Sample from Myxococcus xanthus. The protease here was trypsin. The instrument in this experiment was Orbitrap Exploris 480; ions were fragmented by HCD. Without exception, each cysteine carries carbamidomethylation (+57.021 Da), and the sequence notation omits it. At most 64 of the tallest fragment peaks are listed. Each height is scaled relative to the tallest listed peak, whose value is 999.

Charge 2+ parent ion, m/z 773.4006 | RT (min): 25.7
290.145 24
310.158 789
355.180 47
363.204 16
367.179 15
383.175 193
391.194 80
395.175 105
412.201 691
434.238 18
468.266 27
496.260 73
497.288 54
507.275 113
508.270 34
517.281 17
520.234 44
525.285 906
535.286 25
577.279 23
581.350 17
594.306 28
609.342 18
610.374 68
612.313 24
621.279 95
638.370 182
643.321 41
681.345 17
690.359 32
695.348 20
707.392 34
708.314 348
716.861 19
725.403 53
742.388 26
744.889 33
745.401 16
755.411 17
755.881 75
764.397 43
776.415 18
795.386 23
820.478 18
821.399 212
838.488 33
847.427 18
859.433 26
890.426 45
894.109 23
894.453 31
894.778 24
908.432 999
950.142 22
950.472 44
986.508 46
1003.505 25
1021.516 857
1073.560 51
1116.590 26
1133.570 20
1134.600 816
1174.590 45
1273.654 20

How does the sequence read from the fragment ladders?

For precursor m/z 773.4006 and charge 2+: neutral mass 1544.787 Da.

y ladder, read from the C-terminal end, beginning with water plus a proton (19.018):
y2 290.145: +271.127 = a gap that could be D + R
y3 391.194: +101.049 = T
y4 520.234: +129.040 = E
y5 621.279: +101.045 = T
y6 708.314: +87.035 = S
y7 821.399: +113.085 = L/I
y8 908.432: +87.033 = S
y9 1021.516: +113.084 = L/I
y10 1134.600: +113.084 = L/I
Gap from the last y ion to MH+: 411.19 = a stretch of undetermined residues

b ladder from the N-terminus, baseline proton = 1.007:
b(n) 412.201: +411.194 = a stretch of undetermined residues
b(n) 525.285: +113.084 = L/I
b(n) 638.370: +113.085 = L/I
b(n) 725.403: +87.033 = S
b(n) 838.488: +113.085 = L/I

Partial sequence: [gap 411.194]LLSLSTET[gap 271.127]. Leu and Ile weigh the same, so both are written L.

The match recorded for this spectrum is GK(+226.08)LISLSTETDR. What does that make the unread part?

Gap 411.194 -> GK(+226.08) (411.194)
Gap 271.127 -> DR (271.128)
Whole peptide: calculated 1544.787 Da, measured 1544.787.

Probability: 90%
Explained peaks: y2 = 290.145 | y3 = 391.194 | b2-17 = 395.175 | b2 = 412.201 | internal K(+226.08)L = 468.266 | a3 = 497.288 | b3-18 = 507.275 | y4 = 520.234 | b3 = 525.285 | internal K(+226.08)LI = 581.350 | a4 = 610.374 | y5 = 621.279 | b4 = 638.370 | b5-18 = 707.392 | y6 = 708.314 | b5 = 725.403 | y11(2+) = 744.889 | prec-18(2+) = 764.397 | b6-18 = 820.478 | y7 = 821.399 | b6 = 838.488 | y8-18 = 890.426 | y8 = 908.432 | y9-18 = 1003.505 | y9 = 1021.516 | y10-18 = 1116.590 | y10 = 1134.600